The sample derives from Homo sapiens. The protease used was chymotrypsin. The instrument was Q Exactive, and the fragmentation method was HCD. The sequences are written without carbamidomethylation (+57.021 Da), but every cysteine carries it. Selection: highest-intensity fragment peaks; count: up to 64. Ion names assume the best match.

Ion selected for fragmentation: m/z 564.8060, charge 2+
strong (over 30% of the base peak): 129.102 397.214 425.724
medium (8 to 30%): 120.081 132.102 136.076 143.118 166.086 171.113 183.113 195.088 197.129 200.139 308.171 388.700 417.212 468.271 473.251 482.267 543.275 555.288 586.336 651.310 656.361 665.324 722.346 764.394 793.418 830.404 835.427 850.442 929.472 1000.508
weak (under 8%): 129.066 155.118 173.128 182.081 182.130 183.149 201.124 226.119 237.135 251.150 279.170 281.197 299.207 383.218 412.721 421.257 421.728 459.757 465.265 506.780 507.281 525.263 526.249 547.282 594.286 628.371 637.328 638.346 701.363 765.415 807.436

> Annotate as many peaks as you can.
m/z 120.081: imm. F
m/z 143.118: int AV-CO
m/z 166.086: y1
m/z 171.113: int AV
m/z 182.130: b2-H2O
m/z 183.113: b2-NH3
m/z 195.088: int HG
m/z 200.139: b2
m/z 251.150: int IH
m/z 279.170: y2
m/z 281.197: b3-H2O
m/z 299.207: b3
m/z 308.171: int IHG
m/z 388.700: b7-NH3(2+)
m/z 397.214: b7(2+)
m/z 417.212: b8-NH3(2+)
m/z 421.257: int IHGL
m/z 425.724: b8(2+)
m/z 473.251: y4
m/z 482.267: b9(2+)
m/z 525.263: b5-H2O
m/z 526.249: b5-NH3
m/z 543.275: b5
m/z 586.336: y5
m/z 628.371: a6
m/z 638.346: b6-H2O
m/z 656.361: b6
m/z 701.363: y6
m/z 793.418: b7
m/z 830.404: y7
m/z 850.442: b8
m/z 929.472: y8
m/z 1000.508: y9

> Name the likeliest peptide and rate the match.
KAVEDIHGLF (0.99)

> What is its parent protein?
Eukaryotic translation initiation factor 3 subunit A (EIF3A, Q14152), residues 251 to 260.